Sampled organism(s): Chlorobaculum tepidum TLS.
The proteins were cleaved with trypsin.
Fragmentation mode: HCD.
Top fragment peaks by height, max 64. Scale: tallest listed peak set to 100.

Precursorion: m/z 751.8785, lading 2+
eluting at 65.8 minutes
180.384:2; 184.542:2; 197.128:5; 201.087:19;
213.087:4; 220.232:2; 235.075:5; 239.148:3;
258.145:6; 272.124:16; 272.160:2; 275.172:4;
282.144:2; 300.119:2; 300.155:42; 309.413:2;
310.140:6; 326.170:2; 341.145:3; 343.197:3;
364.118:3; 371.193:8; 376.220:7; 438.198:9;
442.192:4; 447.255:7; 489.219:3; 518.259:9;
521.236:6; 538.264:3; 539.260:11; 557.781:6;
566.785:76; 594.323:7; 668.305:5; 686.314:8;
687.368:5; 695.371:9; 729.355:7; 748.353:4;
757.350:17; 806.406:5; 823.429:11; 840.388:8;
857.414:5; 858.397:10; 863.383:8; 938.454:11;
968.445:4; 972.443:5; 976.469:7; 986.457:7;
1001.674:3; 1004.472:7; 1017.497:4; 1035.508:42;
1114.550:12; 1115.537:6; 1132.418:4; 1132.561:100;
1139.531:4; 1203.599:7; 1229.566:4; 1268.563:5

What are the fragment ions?
201.087 -> int(AE), 213.087 -> int(PD), 258.145 -> y2-NH3, 272.124 -> int(AEA), 272.160 -> a3, 275.172 -> y2, 282.144 -> b3-H2O, 300.155 -> b3, 310.140 -> int(PPD), 341.145 -> int(PDQ), 343.197 -> a4, 371.193 -> b4, 376.220 -> y3, 438.198 -> int(PPDQ), 442.192 -> int(PDQT), 447.255 -> y4, 518.259 -> y9²⁺, 557.781 -> y10-H2O²⁺, 566.785 -> y10²⁺, 594.323 -> y5, 686.314 -> int(PPDQTF), 695.371 -> y6, 806.406 -> y7-NH3, 823.429 -> y7, 938.454 -> y8, 1017.497 -> y9-H2O, 1035.508 -> y9, 1114.550 -> y10-H2O, 1115.537 -> y10-NH3, 1132.561 -> y10, 1203.599 -> y11

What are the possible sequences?
VAEAPPDQTFATQK, 99%

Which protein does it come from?
TonB family protein (CT1583, Q8KC43), residues 130 to 143.

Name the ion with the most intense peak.
You are looking at y10 at m/z 1132.561, which corresponds to the last 10 residues (PPDQTFATQK), charge 1+.

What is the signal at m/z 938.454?
m/z 938.454 is assigned as y8, that is, the last 8 residues (DQTFATQK), charge 1+.